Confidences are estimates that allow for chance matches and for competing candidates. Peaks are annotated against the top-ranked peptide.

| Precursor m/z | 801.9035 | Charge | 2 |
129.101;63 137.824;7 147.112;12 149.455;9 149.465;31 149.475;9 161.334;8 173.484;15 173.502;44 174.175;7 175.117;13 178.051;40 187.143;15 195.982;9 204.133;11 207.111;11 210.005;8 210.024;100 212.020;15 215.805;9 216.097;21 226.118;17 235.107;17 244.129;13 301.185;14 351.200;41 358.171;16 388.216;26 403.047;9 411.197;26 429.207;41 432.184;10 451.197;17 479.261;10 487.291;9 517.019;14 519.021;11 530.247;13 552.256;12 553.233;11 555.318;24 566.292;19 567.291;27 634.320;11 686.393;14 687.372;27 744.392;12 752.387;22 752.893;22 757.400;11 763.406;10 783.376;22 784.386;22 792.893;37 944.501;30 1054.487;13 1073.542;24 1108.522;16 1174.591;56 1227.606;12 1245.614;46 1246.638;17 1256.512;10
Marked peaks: y1 +K (147.112), y3 +GP (301.185), y4 +S (388.216), y5 +V (487.291), y7 +QE (744.392), y9 +SL (944.501), y10 +E (1073.542), y11 +T (1174.591), y12 +A (1245.614), y13(2+) +K (687.372), b4 (358.171), b5 +A (429.207), b6 +T (530.247), y1-H2O (129.101), y12-H2O (1227.606), b5-H2O (411.197), precursor-H2O(2+) (792.893), internal VSG-H2O (226.118), internal VSG (244.129)
ID: GGDKATESLQEVSGPK 0.99
Formula: C66H111N19O27 | Calculated monoisotopic mass: 1601.7897 Da | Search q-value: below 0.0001 | Protein match: Oxidation resistance protein 1 (Oxr1, Q4KMM3) | Residues: 416-431 | Species: Mus musculus | Residues whose order the peaks leave open: G1-D3, S8-L9, Q10-E11, G14-P15

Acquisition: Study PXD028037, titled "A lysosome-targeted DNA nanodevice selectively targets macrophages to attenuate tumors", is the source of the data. This sample is of Mus musculus origin. Cleavage enzyme: trypsin. Instrument: Orbitrap Fusion Lumos; fragmentation: HCD.